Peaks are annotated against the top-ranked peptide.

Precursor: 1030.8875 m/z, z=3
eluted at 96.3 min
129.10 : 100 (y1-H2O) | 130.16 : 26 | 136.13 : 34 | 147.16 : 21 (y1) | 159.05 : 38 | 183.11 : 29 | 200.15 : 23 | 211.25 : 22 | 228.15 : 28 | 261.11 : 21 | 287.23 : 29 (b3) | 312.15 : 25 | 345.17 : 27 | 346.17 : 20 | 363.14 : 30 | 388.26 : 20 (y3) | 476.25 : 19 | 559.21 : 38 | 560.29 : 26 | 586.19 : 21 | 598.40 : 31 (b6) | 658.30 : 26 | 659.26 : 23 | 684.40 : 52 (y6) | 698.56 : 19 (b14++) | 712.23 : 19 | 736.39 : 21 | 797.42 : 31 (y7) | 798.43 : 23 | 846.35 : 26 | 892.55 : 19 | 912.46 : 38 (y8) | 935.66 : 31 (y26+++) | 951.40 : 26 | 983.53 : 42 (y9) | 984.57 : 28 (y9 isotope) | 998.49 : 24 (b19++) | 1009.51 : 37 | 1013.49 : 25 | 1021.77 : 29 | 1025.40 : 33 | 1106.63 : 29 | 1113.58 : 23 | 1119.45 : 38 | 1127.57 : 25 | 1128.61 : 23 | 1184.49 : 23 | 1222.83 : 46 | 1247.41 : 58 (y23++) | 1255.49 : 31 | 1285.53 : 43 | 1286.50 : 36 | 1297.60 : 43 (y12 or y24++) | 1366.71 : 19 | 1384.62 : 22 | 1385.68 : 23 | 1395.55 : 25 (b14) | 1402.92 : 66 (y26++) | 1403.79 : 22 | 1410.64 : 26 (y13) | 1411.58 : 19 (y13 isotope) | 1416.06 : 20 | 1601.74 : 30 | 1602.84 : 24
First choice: TGKPITPEAENAADWVLNSLADLPQAIKK (confidence 90%)
PTMs: none; Chemical formula: C138H224N36O44; Calculated mass: 3089.6397 Da; Precursor error: +0.3 ppm; Share of listed intensity explained: 37%; Backbone bonds with an ion: 11 of 28; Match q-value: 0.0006; Observed mass: 3089.641 Da

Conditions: The proteins were cleaved with trypsin. MS2 spectra: HCD, acquired on Orbitrap Fusion. Fragment tolerance: 0.5 m/z.